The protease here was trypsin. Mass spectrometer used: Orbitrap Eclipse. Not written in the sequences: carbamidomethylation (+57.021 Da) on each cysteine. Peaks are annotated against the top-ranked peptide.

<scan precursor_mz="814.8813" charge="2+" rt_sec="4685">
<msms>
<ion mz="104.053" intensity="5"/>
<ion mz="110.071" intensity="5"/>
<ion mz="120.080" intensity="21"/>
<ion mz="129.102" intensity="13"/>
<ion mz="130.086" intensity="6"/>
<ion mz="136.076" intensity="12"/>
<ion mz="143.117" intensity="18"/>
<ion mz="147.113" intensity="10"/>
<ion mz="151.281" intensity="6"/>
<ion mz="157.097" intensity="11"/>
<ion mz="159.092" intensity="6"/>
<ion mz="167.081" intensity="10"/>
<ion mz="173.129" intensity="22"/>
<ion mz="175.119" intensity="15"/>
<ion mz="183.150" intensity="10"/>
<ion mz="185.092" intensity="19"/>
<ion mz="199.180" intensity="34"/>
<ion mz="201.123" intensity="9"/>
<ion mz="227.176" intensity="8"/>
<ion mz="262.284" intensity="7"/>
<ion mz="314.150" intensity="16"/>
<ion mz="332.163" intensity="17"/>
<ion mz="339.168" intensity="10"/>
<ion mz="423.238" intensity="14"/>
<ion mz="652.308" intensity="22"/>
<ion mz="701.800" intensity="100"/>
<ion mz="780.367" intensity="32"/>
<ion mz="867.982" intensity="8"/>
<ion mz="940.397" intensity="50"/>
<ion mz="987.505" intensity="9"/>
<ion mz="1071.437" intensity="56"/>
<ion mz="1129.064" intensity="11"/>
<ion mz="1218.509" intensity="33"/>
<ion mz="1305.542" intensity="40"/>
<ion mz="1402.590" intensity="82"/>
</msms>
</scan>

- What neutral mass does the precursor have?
  1627.748 Da, obtained as 2 × (m/z − 1.00728).

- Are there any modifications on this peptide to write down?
  No, none to report.

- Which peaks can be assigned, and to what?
  y1+ +R at 175.12 | y3+ +FT at 423.24 | y6+ +GGD at 652.31 | y7+ +Q at 780.37 | y8+ +C at 940.40 | y9+ +M at 1071.44 | y10+ +F at 1218.51 | y11+ +S at 1305.54 | y12+ +P at 1402.59 | y12++ at 701.80 | b2+ +II at 227.18 | a2+ at 199.18 | internal-PS-CO at 157.10 | internal-PS-H2O at 167.08 | internal-PS at 185.09 | internal-PSF-H2O at 314.15 | internal-PSF at 332.16 | immonium M at 104.05 | immonium F at 120.08

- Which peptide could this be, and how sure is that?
  1. IIPSFMCQGGDFTR, probability 99%

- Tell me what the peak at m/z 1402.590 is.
  m/z 1402.590 is identified as y12+, representing the last 12 residues (PSFMCQGGDFTR), charge 1+.

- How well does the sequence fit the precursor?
  m/z calculated: 814.8816. Resulting error: -0.4 ppm.

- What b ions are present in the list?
  b2.